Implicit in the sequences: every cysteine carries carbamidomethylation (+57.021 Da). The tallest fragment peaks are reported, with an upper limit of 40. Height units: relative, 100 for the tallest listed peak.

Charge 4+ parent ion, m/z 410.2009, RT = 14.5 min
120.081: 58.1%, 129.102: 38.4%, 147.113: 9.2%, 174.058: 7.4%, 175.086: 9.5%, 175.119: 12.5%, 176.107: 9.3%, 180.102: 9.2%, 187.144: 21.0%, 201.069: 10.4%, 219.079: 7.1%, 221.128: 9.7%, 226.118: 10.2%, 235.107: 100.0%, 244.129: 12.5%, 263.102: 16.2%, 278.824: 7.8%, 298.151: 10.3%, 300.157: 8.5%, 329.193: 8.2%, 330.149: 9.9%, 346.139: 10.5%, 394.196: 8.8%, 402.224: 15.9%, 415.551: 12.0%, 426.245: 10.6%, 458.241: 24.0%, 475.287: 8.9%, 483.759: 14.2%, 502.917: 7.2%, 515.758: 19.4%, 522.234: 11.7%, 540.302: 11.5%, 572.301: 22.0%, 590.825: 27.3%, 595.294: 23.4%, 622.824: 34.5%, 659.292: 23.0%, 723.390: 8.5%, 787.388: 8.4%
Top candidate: MDFTLDKKHEM[Oxidation]AR
Reliability: 99%
Calculated mass: 1636.7701 Da
Intensity explained: 54%
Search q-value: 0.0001
Organism: Roseburia intestinalis
Interpreted peaks:
  120.081 Imm-F
  175.119 y1+
  219.079 a2+
  298.151 y5-CH4SO++
  329.193 y3-CH4SO+
  330.149 y5++
  394.196 y6++
  415.551 y10+++
  426.245 y7-CH4SO++
  458.241 y7++
  483.759 y8-CH4SO++
  502.917 y12+++
  515.758 y8++
  522.234 y4+
  540.302 y9-CH4SO++
  572.301 y9++
  590.825 y10-CH4SO++
  595.294 y5-CH4SO+
  622.824 y10++
  659.292 y5+
  723.390 y6-CH4SO+
  787.388 y6+

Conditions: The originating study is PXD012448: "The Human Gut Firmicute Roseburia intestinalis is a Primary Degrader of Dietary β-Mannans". Taxonomy: Roseburia intestinalis L1-82. Experimental condition: strain: L1-82; genome: PRJNA30005; medium: YCFA with 0.5% glucose; time: mid-exponential phase. Peptides were generated by digestion with trypsin. Acquisition: HCD on Q Exactive.